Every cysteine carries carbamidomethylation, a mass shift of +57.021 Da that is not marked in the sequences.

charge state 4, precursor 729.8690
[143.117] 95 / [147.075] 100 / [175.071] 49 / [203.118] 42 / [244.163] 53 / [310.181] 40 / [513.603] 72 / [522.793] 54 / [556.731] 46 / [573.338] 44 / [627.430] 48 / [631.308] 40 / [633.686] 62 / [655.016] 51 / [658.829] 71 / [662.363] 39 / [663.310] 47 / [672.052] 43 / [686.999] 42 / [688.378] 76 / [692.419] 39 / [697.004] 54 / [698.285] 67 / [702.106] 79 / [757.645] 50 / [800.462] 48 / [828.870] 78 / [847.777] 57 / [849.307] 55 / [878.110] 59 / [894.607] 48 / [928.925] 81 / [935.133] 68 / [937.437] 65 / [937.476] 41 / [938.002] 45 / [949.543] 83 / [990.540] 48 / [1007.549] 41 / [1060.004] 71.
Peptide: LGDPAEYAHLVQAIIENPFLNGEVIR and a calcium ion in place of two protons (+37.947 Da), position not fixed by the fragments
Probability correct: 40%
Ion assignments:
- 573.338: y5+
- 800.462: y7+ +LN
- 522.793: y9++ +PF
- 663.310: y11++ +E(+37.95)N
- 935.133: y25+++
- 143.117: a2+

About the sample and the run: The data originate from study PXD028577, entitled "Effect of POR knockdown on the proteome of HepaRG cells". The sample was obtained from Homo sapiens. The sample: strain: HepaRG; material: differentiated HepaRG cells. Digestion protease: trypsin. Which instrument? 6550 iFunnel Q-TOF LC/MS.